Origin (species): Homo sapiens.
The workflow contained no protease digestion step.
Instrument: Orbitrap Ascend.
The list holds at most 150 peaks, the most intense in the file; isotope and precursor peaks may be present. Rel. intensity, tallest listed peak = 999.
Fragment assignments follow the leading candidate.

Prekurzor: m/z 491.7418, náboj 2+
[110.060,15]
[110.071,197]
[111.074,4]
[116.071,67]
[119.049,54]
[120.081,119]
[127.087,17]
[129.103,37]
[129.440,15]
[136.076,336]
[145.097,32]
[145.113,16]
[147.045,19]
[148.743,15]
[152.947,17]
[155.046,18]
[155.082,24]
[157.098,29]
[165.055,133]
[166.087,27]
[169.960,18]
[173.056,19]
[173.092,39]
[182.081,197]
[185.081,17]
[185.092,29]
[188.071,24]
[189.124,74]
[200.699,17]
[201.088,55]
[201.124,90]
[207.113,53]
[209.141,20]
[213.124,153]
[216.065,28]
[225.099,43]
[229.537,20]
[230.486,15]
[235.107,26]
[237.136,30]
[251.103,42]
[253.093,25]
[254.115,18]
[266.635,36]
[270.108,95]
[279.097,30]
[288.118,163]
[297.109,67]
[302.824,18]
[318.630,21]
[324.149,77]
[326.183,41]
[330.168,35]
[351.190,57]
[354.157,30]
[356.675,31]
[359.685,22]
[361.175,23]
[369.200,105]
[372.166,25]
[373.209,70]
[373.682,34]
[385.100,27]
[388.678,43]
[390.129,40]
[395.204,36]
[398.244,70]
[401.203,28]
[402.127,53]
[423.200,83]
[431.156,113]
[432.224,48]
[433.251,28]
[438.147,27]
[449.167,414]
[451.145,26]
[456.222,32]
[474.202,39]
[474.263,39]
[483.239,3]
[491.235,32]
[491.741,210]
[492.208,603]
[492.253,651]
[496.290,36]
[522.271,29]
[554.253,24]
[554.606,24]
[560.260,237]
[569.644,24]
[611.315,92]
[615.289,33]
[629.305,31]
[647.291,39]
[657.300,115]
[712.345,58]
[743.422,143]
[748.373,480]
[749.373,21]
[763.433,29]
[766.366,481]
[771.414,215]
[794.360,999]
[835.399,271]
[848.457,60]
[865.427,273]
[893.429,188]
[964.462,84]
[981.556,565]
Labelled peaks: y2 +VA (189.12); y3 +H (326.18); y5 +GL (496.29); y6 +D (611.32); y7 +H (748.37); y8 +S (835.40); b2 +FS (235.11); b3 +H (372.17); b6 +DGL (657.30); b7 +H (794.36); b8 +V (893.43); b3-H2O (354.16); b7-H2O(2+) (388.68); a2 (207.11); a6 (629.31); a7 (766.37); a8 (865.43); precursor(2+) (491.74); int HDGL (423.20); Imm-H (110.07); Imm-F (120.08); Imm-H 13C (111.07); y7 13C (749.37)
Peptide matches:
* FSHDGLHVA (99%)
Molecular formula: C44H63N13O13
Monoisotopic mass: 981.4668 Da
Error: +2.3 ppm
Intensity explained: 37%
Organism: Homo sapiens
Stretches of unproven order: G5-L6